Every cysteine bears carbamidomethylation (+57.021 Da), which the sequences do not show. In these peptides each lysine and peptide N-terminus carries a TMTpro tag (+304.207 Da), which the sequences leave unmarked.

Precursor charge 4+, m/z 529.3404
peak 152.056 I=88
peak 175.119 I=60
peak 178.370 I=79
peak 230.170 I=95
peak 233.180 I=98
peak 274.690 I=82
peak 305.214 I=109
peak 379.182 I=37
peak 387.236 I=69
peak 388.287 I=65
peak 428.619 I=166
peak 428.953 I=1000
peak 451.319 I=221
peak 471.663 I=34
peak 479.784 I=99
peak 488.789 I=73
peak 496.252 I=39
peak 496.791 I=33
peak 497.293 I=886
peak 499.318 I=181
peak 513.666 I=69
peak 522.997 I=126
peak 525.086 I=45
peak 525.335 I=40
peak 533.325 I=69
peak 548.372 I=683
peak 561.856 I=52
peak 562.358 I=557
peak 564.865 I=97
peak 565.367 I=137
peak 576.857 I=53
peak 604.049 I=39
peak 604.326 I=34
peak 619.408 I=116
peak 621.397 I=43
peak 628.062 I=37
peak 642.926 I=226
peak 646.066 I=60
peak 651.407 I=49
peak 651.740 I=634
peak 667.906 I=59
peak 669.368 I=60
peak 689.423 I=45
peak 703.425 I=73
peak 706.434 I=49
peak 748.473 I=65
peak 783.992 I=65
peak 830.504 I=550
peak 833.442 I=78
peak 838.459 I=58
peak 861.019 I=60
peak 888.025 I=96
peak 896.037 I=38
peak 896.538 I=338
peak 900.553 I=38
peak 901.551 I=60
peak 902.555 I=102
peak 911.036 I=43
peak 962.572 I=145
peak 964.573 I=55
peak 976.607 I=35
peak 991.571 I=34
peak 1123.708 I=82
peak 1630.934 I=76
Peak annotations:
ion	m/z
y1 +K	451.32
y2 +P	548.37
y2^2+	274.69
y3 +A	619.41
y5 +PN	830.50
y7^2+ +KD	689.42
b3^2+ +KKD	642.93
b3^3+	428.95
b5^2+ +PN	748.47
b5^3+	499.32
b6^2+ +A	783.99
b6^3+	523.00
precursor-17^4+	525.09
cleaved tag	305.21
precursor-17^4+ iso1	525.34
Matches:
1) KKDPNAPK 99%
PTMs: only the fixed ones | Error: -1.9 ppm | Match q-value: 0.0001

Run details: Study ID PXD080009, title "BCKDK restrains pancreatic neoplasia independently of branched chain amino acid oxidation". This one is from Mus musculus. The proteins were cleaved with trypsin. The fragmentation method was HCD, and the measurements were made on Orbitrap Fusion Lumos.